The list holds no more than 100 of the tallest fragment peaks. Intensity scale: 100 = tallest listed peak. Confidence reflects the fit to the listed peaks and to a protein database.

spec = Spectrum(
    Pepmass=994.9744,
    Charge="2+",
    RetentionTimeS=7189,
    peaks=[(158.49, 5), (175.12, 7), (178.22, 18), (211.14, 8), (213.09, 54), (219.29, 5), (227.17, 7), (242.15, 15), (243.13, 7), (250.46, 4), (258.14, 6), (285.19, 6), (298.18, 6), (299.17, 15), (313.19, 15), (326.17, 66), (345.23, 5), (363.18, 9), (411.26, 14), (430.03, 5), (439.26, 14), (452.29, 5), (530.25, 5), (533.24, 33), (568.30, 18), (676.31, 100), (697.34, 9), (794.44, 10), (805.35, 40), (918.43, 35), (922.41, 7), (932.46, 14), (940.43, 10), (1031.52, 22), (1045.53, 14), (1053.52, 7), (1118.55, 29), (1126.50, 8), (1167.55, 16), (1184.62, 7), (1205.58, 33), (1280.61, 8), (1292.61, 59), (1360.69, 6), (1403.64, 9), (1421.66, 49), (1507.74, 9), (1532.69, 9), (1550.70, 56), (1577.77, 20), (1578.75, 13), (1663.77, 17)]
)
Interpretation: PDLLEESSSLLEPSEMGR
Conf.: 0.99
Modified residues: none | Molecular formula: C83H137N21O33S | Theoretical neutral mass: 1987.9408 Da | Precursor error: -3.3 ppm | Bonds covered: 13 of 17 | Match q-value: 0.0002 | From protein: V-type proton ATPase 116 kDa subunit a 1 (ATP6V0A1, Q93050) | Species: Homo sapiens | Specificity: one end was not made by the enzyme | Stretches of unproven order: P1-D2, P13-E15, M16-G17
Identified fragments: y1 (175.12), y3 (363.18), y6 (676.31), y7 (805.35), y8 (918.43), y9 (1031.52), y10 (1118.55), y11 (1205.58), y12 (1292.61), y13 (1421.66), y14 (1550.70), y15 (1663.77), b2 (213.09), b3 (326.17), b4 (439.26), b5 (568.30), b6 (697.34), y13-H2O (1403.64), y14-H2O (1532.69), b9-H2O (940.43), a3 (298.18), a4 (411.26), LL internal (227.17), LE internal (243.13)

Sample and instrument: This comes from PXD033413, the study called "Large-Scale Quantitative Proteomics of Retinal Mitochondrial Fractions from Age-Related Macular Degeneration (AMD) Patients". Derived from Homo sapiens. Sample conditions: material: retinal pigment epithelium, organelle-enriched fraction; clinical group: early AMD (Minnesota Grading System stage 2). Enzyme used for proteolysis: trypsin. Spectrometer: Orbitrap Fusion Lumos.